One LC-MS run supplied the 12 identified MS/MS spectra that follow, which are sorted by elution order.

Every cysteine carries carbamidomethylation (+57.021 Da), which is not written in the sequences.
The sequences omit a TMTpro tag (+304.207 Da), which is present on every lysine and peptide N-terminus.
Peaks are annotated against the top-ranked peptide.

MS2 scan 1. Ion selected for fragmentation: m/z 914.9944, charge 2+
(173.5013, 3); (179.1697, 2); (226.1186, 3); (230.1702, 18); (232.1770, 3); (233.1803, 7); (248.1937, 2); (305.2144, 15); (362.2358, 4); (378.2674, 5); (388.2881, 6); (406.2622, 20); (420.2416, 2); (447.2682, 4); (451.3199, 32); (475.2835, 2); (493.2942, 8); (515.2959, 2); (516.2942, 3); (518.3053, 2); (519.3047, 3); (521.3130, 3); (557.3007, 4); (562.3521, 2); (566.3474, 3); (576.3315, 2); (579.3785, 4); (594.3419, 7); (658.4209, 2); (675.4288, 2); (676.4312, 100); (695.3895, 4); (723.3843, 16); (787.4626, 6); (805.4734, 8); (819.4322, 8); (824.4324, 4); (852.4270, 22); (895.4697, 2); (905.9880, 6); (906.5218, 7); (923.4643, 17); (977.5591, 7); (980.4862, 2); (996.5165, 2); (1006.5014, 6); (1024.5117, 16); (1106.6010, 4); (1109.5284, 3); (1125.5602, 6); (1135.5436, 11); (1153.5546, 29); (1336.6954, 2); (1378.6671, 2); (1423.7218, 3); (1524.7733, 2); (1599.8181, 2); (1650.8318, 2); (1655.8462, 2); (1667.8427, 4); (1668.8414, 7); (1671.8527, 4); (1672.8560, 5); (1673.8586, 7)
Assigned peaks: y3 = 676.4312 | y1 = 451.3199 | b8 = 1153.5546 | b5 = 852.4270 | b1 = 406.2622 | b6 = 923.4643 | b4 = 723.3843 | b7 = 1024.5117 | whole tag = 305.2144 | b8-H2O = 1135.5436 | b2 = 493.2942 | y4 = 805.4734 | y5 = 906.5218 | b3 = 594.3419 | y6 = 977.5591 | y4-H2O = 787.4626 | b7-H2O = 1006.5014 | p-H2O^2 = 905.9880 | a8 = 1125.5602 | a1 = 378.2674 | y2 = 579.3785 | a4 = 695.3895 | a5 = 824.4324 | y7 = 1106.6010 | y10 = 1423.7218 | int. PQ = 226.1186 | a3 = 566.3474 | a7 = 996.5165 | a6 = 895.4697 | b10 = 1378.6671 | b3-H2O = 576.3315 | b2-H2O = 475.2835 | y9 = 1336.6954 | y2-NH3 = 562.3521 | y3-H2O = 658.4209
Assignment: TSTEEATEPQK
Certainty: 99%

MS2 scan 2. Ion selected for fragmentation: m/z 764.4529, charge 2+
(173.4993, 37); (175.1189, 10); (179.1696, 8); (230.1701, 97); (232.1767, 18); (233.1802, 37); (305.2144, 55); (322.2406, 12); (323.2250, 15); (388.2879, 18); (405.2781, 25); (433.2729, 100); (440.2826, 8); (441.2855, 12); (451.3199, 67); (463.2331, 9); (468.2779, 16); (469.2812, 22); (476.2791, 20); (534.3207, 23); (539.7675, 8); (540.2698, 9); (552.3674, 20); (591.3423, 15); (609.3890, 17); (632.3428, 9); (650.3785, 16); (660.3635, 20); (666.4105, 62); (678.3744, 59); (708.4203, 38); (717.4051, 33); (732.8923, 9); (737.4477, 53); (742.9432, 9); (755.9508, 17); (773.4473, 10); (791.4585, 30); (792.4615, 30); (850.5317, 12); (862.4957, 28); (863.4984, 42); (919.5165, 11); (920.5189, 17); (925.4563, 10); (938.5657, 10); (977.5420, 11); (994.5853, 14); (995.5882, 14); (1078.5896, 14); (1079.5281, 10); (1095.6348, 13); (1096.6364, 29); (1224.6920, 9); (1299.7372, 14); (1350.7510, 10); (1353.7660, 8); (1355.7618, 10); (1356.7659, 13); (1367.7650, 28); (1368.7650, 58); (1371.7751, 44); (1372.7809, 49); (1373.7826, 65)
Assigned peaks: b1 = 433.2729 | y1 = 451.3199 | y4 = 666.4105 | b4 = 678.3744 | whole tag = 305.2144 | y5 = 737.4477 | b5 M+1 = 792.4615 | b5 = 791.4585 | b6 = 862.4957 | a1 = 405.2781 | b2 = 534.3207 | y7^2 = 469.2812 | y2 = 552.3674 | b4-H2O = 660.3635 | y3 = 609.3890 | a4 = 650.3785 | b3 = 591.3423 | y8 M+1 = 995.5882 | y8 = 994.5853 | y9 = 1095.6348 | y6 = 850.5317 | b7 = 919.5165 | b5-H2O = 773.4473
Assignment: QTGSIAGGTK
Certainty: 99%

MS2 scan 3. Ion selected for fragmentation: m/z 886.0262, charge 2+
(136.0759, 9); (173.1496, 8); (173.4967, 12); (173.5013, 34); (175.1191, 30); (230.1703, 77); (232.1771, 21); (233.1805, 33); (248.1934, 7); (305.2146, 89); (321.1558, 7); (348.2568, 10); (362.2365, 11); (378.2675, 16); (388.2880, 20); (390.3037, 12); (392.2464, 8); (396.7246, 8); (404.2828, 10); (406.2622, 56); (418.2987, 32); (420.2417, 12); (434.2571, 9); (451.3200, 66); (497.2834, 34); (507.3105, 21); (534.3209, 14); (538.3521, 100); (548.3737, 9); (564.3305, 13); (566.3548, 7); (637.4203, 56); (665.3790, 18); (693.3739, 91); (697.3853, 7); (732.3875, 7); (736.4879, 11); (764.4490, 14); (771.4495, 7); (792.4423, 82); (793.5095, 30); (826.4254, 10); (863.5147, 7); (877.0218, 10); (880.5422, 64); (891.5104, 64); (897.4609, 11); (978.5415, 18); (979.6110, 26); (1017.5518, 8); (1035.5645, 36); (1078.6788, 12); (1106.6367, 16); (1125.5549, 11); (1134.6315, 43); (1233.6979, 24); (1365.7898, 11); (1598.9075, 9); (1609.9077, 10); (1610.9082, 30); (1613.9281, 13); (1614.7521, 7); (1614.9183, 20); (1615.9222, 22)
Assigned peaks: y2 = 538.3521 | b4 = 693.3739 | whole tag = 305.2146 | b5 = 792.4423 | y1 = 451.3200 | y6 = 880.5422 | b6 = 891.5104 | y3 = 637.4203 | b1 = 406.2622 | b9 = 1134.6315 | b8 = 1035.5645 | y5 = 793.5095 | y7 = 979.6110 | b10 = 1233.6979 | b2 = 507.3105 | b7 = 978.5415 | a4 = 665.3790 | a9 = 1106.6367 | a1 = 378.2675 | a5 = 764.4490 | b3 = 564.3305 | y8 = 1078.6788 | y11 = 1365.7898 | y4 = 736.4879 | p-H2O^2 = 877.0218 | b8-H2O = 1017.5518 | y6-NH3 = 863.5147
Assignment: TTGEVVSGVVSK
Certainty: 99%

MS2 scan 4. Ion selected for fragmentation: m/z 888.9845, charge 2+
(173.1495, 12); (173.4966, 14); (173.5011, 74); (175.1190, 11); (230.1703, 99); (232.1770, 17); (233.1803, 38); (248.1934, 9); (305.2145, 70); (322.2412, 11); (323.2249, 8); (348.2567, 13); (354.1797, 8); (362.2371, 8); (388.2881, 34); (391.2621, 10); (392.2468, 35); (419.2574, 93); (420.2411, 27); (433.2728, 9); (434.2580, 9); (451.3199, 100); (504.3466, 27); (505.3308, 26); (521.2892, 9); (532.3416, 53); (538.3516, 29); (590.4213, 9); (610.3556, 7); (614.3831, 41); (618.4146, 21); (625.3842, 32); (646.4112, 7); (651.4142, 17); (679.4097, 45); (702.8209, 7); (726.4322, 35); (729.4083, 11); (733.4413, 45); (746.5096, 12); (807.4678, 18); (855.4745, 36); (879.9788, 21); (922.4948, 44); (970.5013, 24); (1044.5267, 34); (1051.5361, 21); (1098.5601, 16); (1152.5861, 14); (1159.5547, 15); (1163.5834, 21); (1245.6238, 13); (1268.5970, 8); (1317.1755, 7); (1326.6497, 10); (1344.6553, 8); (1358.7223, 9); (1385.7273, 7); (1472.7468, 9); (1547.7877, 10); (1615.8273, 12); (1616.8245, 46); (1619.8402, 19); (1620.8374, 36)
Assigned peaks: y1 = 451.3199 | b1 = 419.2574 | whole tag = 305.2145 | b2 = 532.3416 | b3 = 679.4097 | b5 = 922.4948 | y5 = 855.4745 | y4 = 726.4322 | y3 = 625.3842 | y2 = 538.3516 | a2 = 504.3466 | y6 = 970.5013 | b6 = 1051.5361 | p-H2O^2 = 879.9788 | b4 = 807.4678 | a3 = 651.4142 | y7 = 1098.5601 | b7 = 1152.5861 | y8 = 1245.6238 | b9 = 1326.6497 | a1 = 391.2621 | y9 = 1358.7223
Assignment: NLFQDETSSK
Certainty: 99%

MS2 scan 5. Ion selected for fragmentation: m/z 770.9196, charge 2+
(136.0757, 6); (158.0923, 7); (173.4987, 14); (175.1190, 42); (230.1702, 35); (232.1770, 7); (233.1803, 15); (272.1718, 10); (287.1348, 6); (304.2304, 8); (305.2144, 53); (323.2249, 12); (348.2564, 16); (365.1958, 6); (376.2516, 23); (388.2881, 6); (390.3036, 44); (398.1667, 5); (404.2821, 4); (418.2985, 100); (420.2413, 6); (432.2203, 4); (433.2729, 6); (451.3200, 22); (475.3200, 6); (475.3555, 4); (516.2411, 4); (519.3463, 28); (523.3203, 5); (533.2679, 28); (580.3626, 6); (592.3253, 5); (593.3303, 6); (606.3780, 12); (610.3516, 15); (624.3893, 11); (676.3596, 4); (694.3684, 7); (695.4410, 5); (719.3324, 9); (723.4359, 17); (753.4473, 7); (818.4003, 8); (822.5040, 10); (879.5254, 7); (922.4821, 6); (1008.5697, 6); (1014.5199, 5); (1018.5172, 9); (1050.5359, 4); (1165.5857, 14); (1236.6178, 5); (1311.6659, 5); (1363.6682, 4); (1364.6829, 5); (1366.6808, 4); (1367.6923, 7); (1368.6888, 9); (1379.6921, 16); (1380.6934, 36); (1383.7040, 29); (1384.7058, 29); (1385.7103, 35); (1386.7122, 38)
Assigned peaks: whole tag = 305.2144 | y1 = 175.1190 | y4 = 533.2679 | b1 = 376.2516 | b4 = 723.4359 | a1 = 348.2564 | b3 = 610.3516 | y10 = 1165.5857 | b5 = 822.5040 | y9 = 1018.5172 | y6 = 719.3324 | y7 = 818.4003 | b6 = 879.5254 | y1-NH3 = 158.0923 | y2-NH3 = 287.1348 | b7 = 1008.5697 | b2 = 523.3203 | a4 = 695.4410 | y3 = 432.2203 | y4-NH3 = 516.2411
Assignment: AFSLVGETQER
Certainty: 99%

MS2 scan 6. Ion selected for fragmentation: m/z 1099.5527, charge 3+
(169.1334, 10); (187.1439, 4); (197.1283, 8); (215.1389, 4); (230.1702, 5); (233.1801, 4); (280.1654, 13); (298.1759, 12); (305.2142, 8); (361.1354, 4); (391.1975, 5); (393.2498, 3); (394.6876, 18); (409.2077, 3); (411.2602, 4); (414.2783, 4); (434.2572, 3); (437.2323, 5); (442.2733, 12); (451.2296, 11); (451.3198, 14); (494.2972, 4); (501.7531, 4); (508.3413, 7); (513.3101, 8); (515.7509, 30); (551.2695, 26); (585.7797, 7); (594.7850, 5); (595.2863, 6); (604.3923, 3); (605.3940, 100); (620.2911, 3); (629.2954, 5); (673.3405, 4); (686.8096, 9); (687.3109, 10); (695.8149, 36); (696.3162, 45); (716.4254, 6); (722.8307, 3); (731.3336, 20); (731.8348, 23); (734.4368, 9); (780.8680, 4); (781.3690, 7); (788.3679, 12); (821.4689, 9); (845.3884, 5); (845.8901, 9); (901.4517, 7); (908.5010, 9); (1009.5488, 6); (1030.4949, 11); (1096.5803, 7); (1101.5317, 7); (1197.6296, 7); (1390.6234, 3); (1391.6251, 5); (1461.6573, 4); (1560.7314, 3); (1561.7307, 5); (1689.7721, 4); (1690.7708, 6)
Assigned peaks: y3 = 605.3940 | b10^2 M+1 = 696.3162 | b10^2 = 695.8149 | b6^2 = 515.7509 | b7^2 = 551.2695 | b11^2 M+1 = 731.8348 | b11^2 = 731.3336 | b4^2 = 394.6876 | y1 = 451.3198 | int. PVT-H2O = 280.1654 | b4 = 788.3679 | b1 = 442.2733 | int. PVT = 298.1759 | b5^2 = 451.2296 | b6 = 1030.4949 | int. PV-CO = 169.1334 | b10-H2O^2 M+1 = 687.3109 | b10-H2O^2 = 686.8096 | y6 = 908.5010 | y5 = 821.4689 | b13^2 M+1 = 845.8901 | y4 = 734.4368 | int. PV = 197.1283 | b2 = 513.3101 | whole tag = 305.2142 | b12^2 M+1 = 781.3690 | y8 = 1096.5803 | b8-H2O^2 = 585.7797 | y2 = 508.3413 | b7 = 1101.5317 | b5 = 901.4517 | y9 = 1197.6296 | y4-H2O = 716.4254 | b8^2 M+1 = 595.2863 | y7 = 1009.5488 | b13 M+1 = 1690.7708 | b8^2 = 594.7850 | b13^2 = 845.3884 | b10 M+1 = 1391.6251 | b9-H2O^2 = 629.2954 | b12 M+1 = 1561.7307 | int. PVTL = 411.2602 | b12^2 = 780.8680 | b3 = 673.3405 | b11 = 1461.6573 | a1 = 414.2783 | int. TL = 215.1389 | int. ASSD = 361.1354 | int. TL-CO = 187.1439 | b13 = 1689.7721 | b12 = 1560.7314 | b10 = 1390.6234
Assignment: HACDLEASSDAVEPVTLTSTSSEPGK
Certainty: 99%

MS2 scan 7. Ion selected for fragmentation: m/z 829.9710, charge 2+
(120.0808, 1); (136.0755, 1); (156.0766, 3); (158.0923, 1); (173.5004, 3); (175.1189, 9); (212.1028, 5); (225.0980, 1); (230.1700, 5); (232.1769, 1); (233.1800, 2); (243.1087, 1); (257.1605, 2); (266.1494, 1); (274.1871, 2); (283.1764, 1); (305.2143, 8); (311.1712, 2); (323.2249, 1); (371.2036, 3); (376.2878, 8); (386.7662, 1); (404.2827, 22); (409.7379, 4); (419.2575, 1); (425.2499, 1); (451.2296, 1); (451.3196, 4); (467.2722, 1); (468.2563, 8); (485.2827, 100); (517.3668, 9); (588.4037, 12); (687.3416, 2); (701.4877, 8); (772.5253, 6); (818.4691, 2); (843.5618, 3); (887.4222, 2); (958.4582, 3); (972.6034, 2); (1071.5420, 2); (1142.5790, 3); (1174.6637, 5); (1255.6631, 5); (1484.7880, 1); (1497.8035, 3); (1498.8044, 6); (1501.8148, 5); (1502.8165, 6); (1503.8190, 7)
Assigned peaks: y4 = 485.2827 | b1 = 404.2827 | b3 = 588.4037 | b2 = 517.3668 | y1 = 175.1189 | y4-NH3 = 468.2563 | a1 = 376.2878 | whole tag = 305.2143 | b4 = 701.4877 | b5 = 772.5253 | b9 = 1174.6637 | y12 = 1255.6631 | int. PN = 212.1028 | y9 = 958.4582 | b6 = 843.5618 | y11 = 1142.5790 | y3-NH3 = 371.2036 | y6 = 687.3416 | y10 = 1071.5420 | int. PNV = 311.1712 | y8 = 887.4222 | y2-NH3 = 257.1605 | b7 = 972.6034 | y2 = 274.1871 | y1-NH3 = 158.0923 | y4-H2O = 467.2722
Assignment: VLALAAESDPNVR
Certainty: 99%

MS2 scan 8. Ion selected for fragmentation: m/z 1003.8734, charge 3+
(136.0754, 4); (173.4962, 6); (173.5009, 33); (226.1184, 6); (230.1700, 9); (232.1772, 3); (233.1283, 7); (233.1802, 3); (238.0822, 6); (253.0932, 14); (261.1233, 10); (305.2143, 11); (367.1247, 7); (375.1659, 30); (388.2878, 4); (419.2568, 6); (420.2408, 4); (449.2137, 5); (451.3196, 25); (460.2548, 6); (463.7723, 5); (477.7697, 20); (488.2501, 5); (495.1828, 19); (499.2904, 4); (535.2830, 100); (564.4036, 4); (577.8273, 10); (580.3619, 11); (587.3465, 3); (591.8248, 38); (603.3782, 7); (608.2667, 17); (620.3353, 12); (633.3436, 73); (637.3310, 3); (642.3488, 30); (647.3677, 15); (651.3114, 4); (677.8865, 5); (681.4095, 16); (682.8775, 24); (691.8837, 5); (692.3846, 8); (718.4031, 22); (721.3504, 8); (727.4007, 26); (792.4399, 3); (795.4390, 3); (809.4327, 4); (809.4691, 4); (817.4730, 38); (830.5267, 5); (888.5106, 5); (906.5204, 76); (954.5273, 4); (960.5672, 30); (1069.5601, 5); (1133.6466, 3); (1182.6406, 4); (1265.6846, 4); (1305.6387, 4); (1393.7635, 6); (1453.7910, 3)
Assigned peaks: b7^2 = 535.2830 | y5 = 906.5204 | b9-H2O^2 = 633.3436 | b5 = 817.4730 | b8^2 = 591.8248 | int. PYN = 375.1659 | b9^2 = 642.3488 | b11^2 = 727.4007 | y1 = 451.3196 | b10-H2O^2 = 682.8775 | b4 = 718.4031 | b6^2 = 477.7697 | y3 = 681.4095 | b3 = 647.3677 | int. HD = 253.0932 | y2 = 580.3619 | whole tag = 305.2143 | int. YP = 261.1233 | b10^2 M+1 = 692.3846 | int. YP-CO = 233.1283 | b1 = 419.2568 | int. PQ = 226.1184 | y9 = 1393.7635 | b7 = 1069.5601 | b10^2 = 691.8837 | int. PYNI = 488.2501 | y5-H2O = 888.5106 | b6 = 954.5273 | immonium Y = 136.0754 | y4 = 809.4691 | b8 = 1182.6406 | b9-H2O = 1265.6846 | b11 = 1453.7910 | y7 = 1133.6466 | y4-NH3 = 792.4399
Assignment: NLDAVHDITVAYPYNIPQTEK
Certainty: 99%

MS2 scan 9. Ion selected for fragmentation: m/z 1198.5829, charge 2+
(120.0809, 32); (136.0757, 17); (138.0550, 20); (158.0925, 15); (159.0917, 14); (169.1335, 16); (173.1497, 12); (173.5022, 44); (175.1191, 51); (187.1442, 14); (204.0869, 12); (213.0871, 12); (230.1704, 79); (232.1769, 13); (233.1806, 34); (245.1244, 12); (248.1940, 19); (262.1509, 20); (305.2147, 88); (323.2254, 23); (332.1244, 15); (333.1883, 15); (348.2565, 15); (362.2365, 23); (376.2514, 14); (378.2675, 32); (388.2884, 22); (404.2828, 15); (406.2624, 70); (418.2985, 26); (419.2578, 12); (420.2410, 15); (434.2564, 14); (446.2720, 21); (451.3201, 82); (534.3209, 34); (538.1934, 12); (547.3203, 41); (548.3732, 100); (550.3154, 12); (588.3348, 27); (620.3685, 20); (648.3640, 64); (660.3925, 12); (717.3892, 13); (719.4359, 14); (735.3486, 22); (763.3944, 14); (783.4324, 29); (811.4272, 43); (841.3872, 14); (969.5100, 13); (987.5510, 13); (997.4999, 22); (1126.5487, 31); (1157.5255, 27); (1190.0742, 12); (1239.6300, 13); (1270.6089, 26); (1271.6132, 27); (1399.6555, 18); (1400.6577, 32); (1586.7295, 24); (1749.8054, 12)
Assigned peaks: whole tag = 305.2147 | b1 = 406.2624 | b3 = 648.3640 | y1 = 175.1191 | b4 = 811.4272 | y5 = 547.3203 | b2 = 534.3209 | immonium F = 120.0809 | a1 = 378.2675 | b6 = 1126.5487 | a4 = 783.4324 | y11 M+1 = 1271.6132 | y10 = 1157.5255 | y11 = 1270.6089 | b5 = 997.4999 | y4 = 446.2720 | a3 = 620.3685 | y2 = 262.1509 | b8 = 1399.6555 | immonium Y = 136.0757 | y3 = 333.1883 | y1-NH3 = 158.0925 | immonium W = 159.0917 | y7 = 763.3944 | a5 = 969.5100 | b7 = 1239.6300 | p-NH3^2 = 1190.0742 | y2-NH3 = 245.1244
Assignment: TQNYWEICSFSETLASR
Certainty: 99%

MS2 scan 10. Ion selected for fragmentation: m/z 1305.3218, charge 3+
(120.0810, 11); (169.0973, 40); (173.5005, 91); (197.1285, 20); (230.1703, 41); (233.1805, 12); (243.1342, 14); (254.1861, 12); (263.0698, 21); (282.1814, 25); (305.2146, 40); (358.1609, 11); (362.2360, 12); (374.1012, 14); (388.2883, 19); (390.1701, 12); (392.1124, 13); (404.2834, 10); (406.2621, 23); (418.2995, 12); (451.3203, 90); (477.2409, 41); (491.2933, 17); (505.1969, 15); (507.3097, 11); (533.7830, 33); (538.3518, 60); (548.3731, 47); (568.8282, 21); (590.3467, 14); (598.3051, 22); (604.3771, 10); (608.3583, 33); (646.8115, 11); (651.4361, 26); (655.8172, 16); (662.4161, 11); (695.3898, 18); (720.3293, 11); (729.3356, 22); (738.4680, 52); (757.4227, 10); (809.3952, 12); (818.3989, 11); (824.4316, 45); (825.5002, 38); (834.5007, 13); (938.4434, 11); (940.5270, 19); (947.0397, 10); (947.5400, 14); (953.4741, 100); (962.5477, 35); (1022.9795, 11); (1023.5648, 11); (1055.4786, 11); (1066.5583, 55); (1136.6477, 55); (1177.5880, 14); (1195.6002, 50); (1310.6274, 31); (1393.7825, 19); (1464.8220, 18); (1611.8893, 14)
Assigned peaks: b6 = 953.4741 | y1 = 451.3203 | y2 = 538.3518 | b7 = 1066.5583 | y8-CH4SO = 1136.6477 | y4 = 738.4680 | b8 = 1195.6002 | b5 = 824.4316 | int. PA = 169.0973 | whole tag = 305.2146 | y5 = 825.5002 | b3 = 608.3583 | b9 = 1310.6274 | y3 = 651.4361 | int. PAI = 282.1814 | b1 = 406.2621 | int. DM(+15.99) = 263.0698 | y6 = 940.5270 | y11-CH4SO = 1393.7825 | y12-CH4SO = 1464.8220 | b4 = 695.3898 | int. LEDM(+15.99) = 505.1969 | b8-H2O = 1177.5880 | int. EL = 243.1342 | y13-CH4SO = 1611.8893 | int. EDM(+15.99)-H2O = 374.1012 | b3-H2O = 590.3467 | int. EDM(+15.99) = 392.1124 | int. M(+15.99)LE = 390.1701 | b2 = 507.3097 | immonium F = 120.0810 | int. LED = 358.1609 | y7-CH4SO = 1023.5648
Assignment: TTTSEELEDM(+15.99)LESGNPAIFASGIIM(+15.99)DSSISK
Certainty: 99%

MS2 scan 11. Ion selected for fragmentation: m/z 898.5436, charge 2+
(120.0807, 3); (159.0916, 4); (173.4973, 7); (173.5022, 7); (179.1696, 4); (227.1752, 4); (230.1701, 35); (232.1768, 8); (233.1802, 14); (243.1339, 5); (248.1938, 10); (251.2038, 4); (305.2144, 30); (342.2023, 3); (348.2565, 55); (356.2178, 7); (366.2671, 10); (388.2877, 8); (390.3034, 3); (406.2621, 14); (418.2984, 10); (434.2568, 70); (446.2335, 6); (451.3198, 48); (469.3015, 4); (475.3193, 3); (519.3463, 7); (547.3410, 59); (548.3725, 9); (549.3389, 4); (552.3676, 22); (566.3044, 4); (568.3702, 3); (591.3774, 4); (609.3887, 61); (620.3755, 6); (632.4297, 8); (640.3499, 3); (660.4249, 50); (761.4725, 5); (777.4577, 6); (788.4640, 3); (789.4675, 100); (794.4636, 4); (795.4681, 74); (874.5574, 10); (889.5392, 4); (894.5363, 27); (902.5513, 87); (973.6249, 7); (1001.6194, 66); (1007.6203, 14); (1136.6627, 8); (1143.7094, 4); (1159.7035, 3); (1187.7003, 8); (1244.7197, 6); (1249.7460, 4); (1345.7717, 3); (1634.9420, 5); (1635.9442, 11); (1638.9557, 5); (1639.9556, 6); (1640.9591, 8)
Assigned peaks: b4 = 789.4675 | b5 = 902.5513 | y4 = 795.4681 | b1 = 434.2568 | b6 = 1001.6194 | y3 = 609.3887 | b2 = 547.3410 | b3 = 660.4249 | y1 = 451.3198 | whole tag = 305.2144 | y5 = 894.5363 | y2 = 552.3676 | a1 = 406.2621 | y6 = 1007.6203 | a5 = 874.5574 | a3 = 632.4297 | b7 = 1187.7003 | y7 = 1136.6627 | a2 = 519.3463 | a6 = 973.6249 | int. LLE = 356.2178 | y4-H2O = 777.4577 | b8 = 1244.7197 | a4 = 761.4725 | int. LE = 243.1339 | p-H2O^2 = 889.5392 | y8 = 1249.7460 | immonium W = 159.0916 | int. LL = 227.1752 | y3-H2O = 591.3774 | int. LLEL = 469.3015 | b9 = 1345.7717 | a7 = 1159.7035 | int. ELV = 342.2023
Assignment: ELLELVWGTK
Certainty: 99%

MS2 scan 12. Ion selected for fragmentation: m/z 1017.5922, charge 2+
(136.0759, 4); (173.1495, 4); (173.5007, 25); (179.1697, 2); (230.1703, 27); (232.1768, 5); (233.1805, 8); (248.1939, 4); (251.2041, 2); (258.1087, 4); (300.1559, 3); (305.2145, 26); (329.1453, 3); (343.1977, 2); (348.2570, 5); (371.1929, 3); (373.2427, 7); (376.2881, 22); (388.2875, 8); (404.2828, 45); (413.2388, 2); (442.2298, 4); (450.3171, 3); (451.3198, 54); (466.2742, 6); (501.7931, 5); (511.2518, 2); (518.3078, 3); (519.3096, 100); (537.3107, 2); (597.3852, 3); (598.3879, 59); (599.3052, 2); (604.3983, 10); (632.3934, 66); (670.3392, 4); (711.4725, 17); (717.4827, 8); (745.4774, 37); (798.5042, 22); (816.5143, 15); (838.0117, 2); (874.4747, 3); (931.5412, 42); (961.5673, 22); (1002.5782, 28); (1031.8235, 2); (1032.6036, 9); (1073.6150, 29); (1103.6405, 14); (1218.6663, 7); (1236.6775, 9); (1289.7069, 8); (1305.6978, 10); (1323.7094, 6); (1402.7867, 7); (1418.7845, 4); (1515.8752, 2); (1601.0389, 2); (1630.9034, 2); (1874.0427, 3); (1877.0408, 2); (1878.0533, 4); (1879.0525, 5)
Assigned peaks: b2 = 519.3096 | b3 = 632.3934 | y2 = 598.3879 | y1 = 451.3198 | b1 = 404.2828 | b6 = 931.5412 | b4 = 745.4774 | b8 = 1073.6150 | b7 = 1002.5782 | whole tag = 305.2145 | y4 = 798.5042 | y5 = 961.5673 | a1 = 376.2881 | y3 = 711.4725 | b5 = 816.5143 | y7 = 1103.6405 | b10-H2O = 1305.6978 | a3 = 604.3983 | y6 = 1032.6036 | b9 = 1236.6775 | y9 = 1289.7069 | a4 = 717.4827 | y10 = 1402.7867 | y8 = 1218.6663 | b10 = 1323.7094 | immonium Y = 136.0759 | int. ADA = 258.1087 | b11-H2O = 1418.7845 | int. ADAA = 329.1453 | int. IAD = 300.1559 | int. IADA = 371.1929 | int. DIIA = 413.2388 | y11 = 1515.8752 | y12 = 1630.9034 | int. YSIF = 511.2518
Assignment: VDIIADAAYSIFK
Certainty: 99%

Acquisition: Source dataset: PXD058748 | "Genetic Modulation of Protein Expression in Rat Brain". The sample analysed here came from Rattus norvegicus. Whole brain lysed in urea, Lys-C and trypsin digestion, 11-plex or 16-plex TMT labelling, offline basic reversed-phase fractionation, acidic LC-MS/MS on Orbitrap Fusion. Sample conditions: material: whole brain. For digestion, trypsin was used. Acquired on Orbitrap Fusion with HCD.